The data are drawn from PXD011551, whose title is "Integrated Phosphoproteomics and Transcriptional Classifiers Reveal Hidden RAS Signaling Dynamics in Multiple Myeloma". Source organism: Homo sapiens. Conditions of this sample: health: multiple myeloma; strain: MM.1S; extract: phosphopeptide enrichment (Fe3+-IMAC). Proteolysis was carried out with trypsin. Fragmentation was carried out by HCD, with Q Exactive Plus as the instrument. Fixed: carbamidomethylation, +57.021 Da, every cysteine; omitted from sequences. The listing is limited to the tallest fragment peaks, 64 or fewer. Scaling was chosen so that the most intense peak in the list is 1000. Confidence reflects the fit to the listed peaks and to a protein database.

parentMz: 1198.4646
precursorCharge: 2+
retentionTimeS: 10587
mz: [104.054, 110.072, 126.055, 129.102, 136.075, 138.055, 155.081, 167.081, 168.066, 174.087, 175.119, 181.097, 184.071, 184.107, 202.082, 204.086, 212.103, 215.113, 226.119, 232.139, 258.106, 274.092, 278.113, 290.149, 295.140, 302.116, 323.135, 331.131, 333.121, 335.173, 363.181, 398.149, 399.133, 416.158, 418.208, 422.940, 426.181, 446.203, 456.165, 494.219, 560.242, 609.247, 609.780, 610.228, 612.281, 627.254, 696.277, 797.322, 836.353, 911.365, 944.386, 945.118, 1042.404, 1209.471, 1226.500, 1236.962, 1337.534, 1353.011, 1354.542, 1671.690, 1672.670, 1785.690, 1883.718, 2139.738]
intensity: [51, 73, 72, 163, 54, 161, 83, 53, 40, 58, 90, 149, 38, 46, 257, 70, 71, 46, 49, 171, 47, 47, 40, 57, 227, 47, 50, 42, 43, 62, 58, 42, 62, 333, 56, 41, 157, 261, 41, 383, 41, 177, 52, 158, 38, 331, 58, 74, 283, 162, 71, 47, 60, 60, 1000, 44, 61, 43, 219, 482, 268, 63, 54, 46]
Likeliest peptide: NSMT(ph)PNPGYQPSMNTSDMMGR [high, 99%]
Elemental formula: C92H147N28O37PS4
Calculated mass: 2394.9102 Da
Intensity explained: 66%
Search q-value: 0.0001
Protein's organism: Homo sapiens
Observed mass: 2394.915 Da
Residues the ladder does not order: N1-S2, T4-N6, P7-Y9, P11-S12
Ions assigned:
* 175.12 = y1+
* 232.14 = y2+
* 363.18 = y3+
* 494.22 = y4+
* 609.25 = y5+
* 696.28 = y6+
* 797.32 = y7+
* 911.37 = y8+
* 1042.40 = y9+
* 1226.50 = y11+
* 1354.54 = y12+
* 1671.69 = y15+
* 836.35 = y15++
* 202.08 = b2+
* 333.12 = b3+
* 215.11 = y2-NH3+
* 1209.47 = y11-NH3+
* 1337.53 = y12-NH3+
* 184.07 = b2-H2O+
* 416.16 = b4-H3PO4+
* 627.25 = b6-H3PO4+
* 944.39 = b9-H3PO4+
* 174.09 = a2+
* 155.08 = internal-PG
* 184.11 = internal-PN-CO
* 212.10 = internal-PN
* 226.12 = internal-QP
* 446.20 = internal-PGYQ
* 104.05 = imm. M
* 136.08 = imm. Y